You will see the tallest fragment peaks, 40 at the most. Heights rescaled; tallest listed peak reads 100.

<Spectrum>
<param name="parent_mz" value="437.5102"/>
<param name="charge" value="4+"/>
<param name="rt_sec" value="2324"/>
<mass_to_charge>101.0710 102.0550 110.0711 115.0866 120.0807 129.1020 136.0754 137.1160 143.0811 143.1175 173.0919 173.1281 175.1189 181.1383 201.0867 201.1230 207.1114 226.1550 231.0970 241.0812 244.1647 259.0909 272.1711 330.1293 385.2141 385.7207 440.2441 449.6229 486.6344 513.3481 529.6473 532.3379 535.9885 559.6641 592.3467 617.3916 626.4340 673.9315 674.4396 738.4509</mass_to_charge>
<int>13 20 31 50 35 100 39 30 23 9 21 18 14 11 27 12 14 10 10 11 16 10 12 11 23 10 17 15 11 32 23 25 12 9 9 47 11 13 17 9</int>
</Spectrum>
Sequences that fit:
- AAEEIGIKATHIKLPR, probability 99%
PTMs: none; Theoretical neutral mass: 1746.0152 Da; Precursor error: -2.0 ppm; Taxon: Homo sapiens; Measured neutral mass: 1746.012 Da; Residues whose order the peaks leave open: G6-I7, K8-H11, K13-L14
Peak identities:
m/z 102.0550: imm E
m/z 110.0711: imm H
m/z 115.0866: a2
m/z 143.0811: b2
m/z 175.1189: y1
m/z 272.1711: y2
m/z 330.1293: int(AEE)
m/z 449.6229: y12^3
m/z 513.3481: y4
m/z 532.3379: y9^2
m/z 617.3916: y11^2
m/z 626.4340: y5
m/z 673.9315: y12^2
m/z 738.4509: y13^2

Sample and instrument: Sample from Homo sapiens. Sample details: material: cell lysate; method: SILAC, Q Exactive; silac pair: MCF-10A vs MCF-7. Proteolytic enzyme: trypsin. Fragmentation = HCD.